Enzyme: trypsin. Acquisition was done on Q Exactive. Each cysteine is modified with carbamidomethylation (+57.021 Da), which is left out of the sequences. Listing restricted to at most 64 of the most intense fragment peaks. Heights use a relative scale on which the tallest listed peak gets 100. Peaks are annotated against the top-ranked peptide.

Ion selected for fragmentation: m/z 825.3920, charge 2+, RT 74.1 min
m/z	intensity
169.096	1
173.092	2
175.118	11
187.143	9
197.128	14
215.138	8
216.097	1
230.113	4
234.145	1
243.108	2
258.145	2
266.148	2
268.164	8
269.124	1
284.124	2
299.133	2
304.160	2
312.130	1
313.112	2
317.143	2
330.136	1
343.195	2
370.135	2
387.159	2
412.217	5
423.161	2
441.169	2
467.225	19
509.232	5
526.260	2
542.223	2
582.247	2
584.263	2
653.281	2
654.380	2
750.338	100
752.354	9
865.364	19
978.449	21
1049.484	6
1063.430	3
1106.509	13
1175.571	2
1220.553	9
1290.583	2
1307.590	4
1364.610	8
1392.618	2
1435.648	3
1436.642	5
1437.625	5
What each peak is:
| m/z | ion |
|---|---|
| 750.338 | y6 |
| 978.449 | y8 |
| 467.225 | y3 |
| 865.364 | y7 |
| 197.128 | b2-H2O |
| 1106.509 | y10 |
| 175.118 | y1 |
| 187.143 | a2 |
| 1220.553 | y11 |
| 1364.610 | y13 |
| 215.138 | b2 |
| 268.164 | b3-H2O |
| 1049.484 | y9 |
| 412.217 | b5-H2O |
| 1307.590 | y12 |
| 230.113 | internal TAG |
| 1435.648 | y14 |
| 304.160 | y2 |
| 343.195 | b4 |
| 582.247 | y4 |
| 284.124 | internal DPA |
| 584.263 | b7-NH3 |
| 653.281 | y5 |
| 243.108 | internal NGA |
| 317.143 | internal TAGS |
| 526.260 | b6-H2O |
| 173.092 | internal TA |
| 169.096 | internal PA |
| 216.097 | internal AGS |
Possible identities:
1) LTAGSNGALDPADYER (99%)
Molecular formula: C69H108N20O27 | Calculated mass: 1648.7693 Da | Precursor mass error: +0.1 ppm | Bond coverage: 14 of 15 | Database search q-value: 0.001 | Observed mass: 1648.769 Da | Order not fixed by the main ion series: L1-T2